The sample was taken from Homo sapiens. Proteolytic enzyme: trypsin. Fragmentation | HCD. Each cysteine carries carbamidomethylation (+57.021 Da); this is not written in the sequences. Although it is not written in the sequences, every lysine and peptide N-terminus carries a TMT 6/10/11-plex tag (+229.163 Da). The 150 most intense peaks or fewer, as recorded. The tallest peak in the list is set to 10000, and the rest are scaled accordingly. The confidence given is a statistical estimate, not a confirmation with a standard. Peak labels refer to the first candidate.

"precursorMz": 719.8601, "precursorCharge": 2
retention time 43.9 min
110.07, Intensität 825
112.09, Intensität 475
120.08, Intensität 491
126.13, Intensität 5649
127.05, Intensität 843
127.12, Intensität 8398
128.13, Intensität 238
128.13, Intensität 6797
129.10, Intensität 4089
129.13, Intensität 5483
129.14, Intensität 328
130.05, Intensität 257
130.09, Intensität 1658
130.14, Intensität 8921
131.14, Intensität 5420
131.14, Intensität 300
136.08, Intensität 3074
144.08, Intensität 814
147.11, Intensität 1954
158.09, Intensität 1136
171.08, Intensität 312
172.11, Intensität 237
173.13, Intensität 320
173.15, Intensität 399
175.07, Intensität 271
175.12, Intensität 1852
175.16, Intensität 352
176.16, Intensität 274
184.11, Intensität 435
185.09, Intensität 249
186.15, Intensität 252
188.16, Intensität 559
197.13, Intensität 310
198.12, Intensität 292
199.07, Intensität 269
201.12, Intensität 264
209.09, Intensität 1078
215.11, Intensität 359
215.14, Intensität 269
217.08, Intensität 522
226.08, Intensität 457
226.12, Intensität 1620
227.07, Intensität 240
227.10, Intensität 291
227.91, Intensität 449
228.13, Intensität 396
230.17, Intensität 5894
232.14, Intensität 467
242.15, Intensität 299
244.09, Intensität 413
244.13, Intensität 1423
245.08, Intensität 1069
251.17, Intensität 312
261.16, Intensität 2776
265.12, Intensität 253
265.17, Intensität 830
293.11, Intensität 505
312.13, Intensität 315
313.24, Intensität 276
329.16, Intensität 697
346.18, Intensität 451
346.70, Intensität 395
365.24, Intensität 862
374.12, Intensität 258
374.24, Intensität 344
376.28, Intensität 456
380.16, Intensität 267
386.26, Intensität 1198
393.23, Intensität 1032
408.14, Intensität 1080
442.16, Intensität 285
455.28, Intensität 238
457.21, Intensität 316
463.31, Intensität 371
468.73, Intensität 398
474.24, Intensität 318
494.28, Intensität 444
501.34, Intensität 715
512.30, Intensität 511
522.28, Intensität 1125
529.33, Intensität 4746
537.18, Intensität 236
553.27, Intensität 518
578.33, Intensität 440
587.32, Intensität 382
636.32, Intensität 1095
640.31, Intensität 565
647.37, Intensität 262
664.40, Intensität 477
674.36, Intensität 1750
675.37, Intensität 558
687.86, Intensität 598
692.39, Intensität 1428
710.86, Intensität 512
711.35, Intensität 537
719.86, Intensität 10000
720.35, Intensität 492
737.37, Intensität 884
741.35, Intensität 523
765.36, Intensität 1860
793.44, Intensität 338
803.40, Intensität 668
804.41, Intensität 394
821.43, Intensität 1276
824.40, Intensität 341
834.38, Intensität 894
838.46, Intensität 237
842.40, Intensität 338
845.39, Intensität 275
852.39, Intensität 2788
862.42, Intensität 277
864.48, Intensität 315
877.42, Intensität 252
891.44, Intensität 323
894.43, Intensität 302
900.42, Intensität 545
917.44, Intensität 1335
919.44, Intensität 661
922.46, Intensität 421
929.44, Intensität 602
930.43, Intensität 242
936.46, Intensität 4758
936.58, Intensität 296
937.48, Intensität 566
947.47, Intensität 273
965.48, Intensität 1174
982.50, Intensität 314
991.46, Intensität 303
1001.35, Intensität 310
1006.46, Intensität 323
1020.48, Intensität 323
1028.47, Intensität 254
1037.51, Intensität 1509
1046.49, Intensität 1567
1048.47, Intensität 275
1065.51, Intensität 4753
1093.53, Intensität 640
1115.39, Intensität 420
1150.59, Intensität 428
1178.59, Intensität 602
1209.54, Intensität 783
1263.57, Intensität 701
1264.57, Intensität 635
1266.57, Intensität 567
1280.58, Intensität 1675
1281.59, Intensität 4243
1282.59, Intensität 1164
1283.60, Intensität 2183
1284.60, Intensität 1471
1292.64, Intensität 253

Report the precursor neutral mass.
M = (m/z − 1.00728) × 2 = 1437.706 Da.

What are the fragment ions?
  112.09 imm(R-NH3)
  126.13 tag reporter
  127.12 tag reporter
  128.13 tag reporter
  128.13 tag reporter
  129.13 tag reporter
  129.14 tag reporter
  130.14 tag reporter
  131.14 tag reporter
  131.14 tag reporter
  136.08 imm(Y)
  158.09 y1-NH3
  175.12 y1
  215.11 y2-NH3
  230.17 intact tag
  232.14 y2
  329.16 y3-NH3
  346.18 y3
  365.24 a1
  393.23 b1
  457.21 y4-NH3
  474.24 y4
  494.28 a2
  522.28 b2
  587.32 y5
  636.32 b3
  674.36 y6
  675.37 y6 13C
  710.86 precursor-H2O^2+
  711.35 precursor-NH3^2+
  719.86 precursor^2+
  737.37 a4
  765.36 b4
  803.40 y7
  824.40 a5
  834.38 b5-H2O
  852.39 b5
  900.42 y8-NH3
  917.44 y8
  937.48 a6
  947.47 b6-H2O
  965.48 b6
  1028.47 y9-H2O
  1046.49 y9
  1093.53 b7

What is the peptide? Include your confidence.
YENESLQNGR
P(correct): 0.99

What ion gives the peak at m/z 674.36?
The peak at m/z 674.36 belongs to y6, i.e. the last 6 residues (SLQNGR), charge 1+.

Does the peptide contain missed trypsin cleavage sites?
No, none.

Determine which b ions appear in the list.
b1, b2, b3, b4, b5, b6 and b7.